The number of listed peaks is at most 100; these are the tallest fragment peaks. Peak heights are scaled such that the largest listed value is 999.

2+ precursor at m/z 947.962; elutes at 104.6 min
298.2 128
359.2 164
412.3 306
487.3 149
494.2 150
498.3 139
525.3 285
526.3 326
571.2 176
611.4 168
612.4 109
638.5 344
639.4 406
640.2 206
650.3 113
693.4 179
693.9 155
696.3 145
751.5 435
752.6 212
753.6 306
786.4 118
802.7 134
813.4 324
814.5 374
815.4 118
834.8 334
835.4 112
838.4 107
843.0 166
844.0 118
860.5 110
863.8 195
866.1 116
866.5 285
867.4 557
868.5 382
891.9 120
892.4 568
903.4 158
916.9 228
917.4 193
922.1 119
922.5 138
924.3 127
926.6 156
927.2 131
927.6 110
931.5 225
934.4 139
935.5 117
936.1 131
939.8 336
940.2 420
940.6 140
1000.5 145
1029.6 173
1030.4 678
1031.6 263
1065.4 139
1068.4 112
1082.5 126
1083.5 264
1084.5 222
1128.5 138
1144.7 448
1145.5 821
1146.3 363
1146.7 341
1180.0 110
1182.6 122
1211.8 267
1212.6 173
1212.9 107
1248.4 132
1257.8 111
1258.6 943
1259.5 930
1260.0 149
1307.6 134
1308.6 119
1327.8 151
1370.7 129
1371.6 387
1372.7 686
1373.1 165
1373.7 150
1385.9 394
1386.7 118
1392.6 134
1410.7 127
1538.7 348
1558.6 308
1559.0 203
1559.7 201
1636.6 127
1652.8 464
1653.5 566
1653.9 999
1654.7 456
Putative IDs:
  LPQWLLDSEYYQDPK - 90%
Modifications: none
Formula: C89H127N19O27
Explained intensity: 15%
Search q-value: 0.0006
Source protein: GH16 domain-containing protein (AB1Y20_003071, A0AB34JCJ9)
Location: 716-730
Taxon: Prymnesium parvum
Stretches of unproven order: L1-P2, Q3-W4, S8-E9, D13-K15
Annotation: {"y3": 359.2, "y4": 487.3, "y5": 650.3, "y6": 813.4, "y8": 1029.6, "y9": 1144.7, "y10": 1257.8, "y11": 1370.7, "y13 2+": 843.0, "b4": 525.3, "b5": 638.5, "b6": 751.5, "b7": 866.5, "b9": 1082.5, "prec-NH3 2+": 939.8, "b6 iso1": 752.6}

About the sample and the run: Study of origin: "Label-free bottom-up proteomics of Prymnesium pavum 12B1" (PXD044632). Sample: Prymnesium parvum. Enzyme: trypsin. Mass spectrometer: Orbitrap Fusion. Fragmentation method: CID. MS2 resolution: low (0.5 m/z tolerance).